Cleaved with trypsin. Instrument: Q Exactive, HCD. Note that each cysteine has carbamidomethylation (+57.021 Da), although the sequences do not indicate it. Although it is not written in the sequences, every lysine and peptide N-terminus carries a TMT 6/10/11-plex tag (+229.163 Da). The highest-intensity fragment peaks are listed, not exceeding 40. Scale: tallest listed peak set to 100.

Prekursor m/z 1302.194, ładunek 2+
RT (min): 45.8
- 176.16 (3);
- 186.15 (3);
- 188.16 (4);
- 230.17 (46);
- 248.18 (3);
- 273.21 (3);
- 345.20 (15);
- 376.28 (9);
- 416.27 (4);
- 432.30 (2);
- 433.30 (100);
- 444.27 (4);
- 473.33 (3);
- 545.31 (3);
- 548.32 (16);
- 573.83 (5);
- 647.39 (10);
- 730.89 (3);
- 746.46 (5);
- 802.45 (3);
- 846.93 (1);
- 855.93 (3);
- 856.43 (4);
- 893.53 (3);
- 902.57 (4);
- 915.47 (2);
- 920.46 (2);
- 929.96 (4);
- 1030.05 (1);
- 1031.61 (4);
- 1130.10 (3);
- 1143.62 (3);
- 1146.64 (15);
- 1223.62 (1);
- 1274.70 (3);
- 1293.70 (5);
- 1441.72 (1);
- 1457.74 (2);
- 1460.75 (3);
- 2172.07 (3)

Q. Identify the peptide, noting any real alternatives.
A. DVTKEDQGEYSFVVDGK
Probability: 0.99

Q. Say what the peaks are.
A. 433.30 y2, 230.17 cleaved tag, 548.32 y3, 1146.64 b6, 345.20 b1, 647.39 y4, 376.28 y1, 746.46 y5, 902.57 b4, 416.27 a2, 1031.61 b5, 444.27 b2, 856.43 b11++ isotope, 730.89 b9++, 893.53 y6, 545.31 b3, 1274.70 b7, 1143.62 y8, 855.93 b11++, 1130.10 y16++, 1457.74 y11, 920.46 b12-H2O++, 1030.05 y14++, 846.93 b11-H2O++

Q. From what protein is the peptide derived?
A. Titin (Ttn, A2ASS6), residues 2333 to 2349.

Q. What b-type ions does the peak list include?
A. b1, b2, b3, b4, b5, b6, b7, b9 and b11.

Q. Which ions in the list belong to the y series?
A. y1, y2, y3, y4, y5, y6, y8, y11, y14 and y16.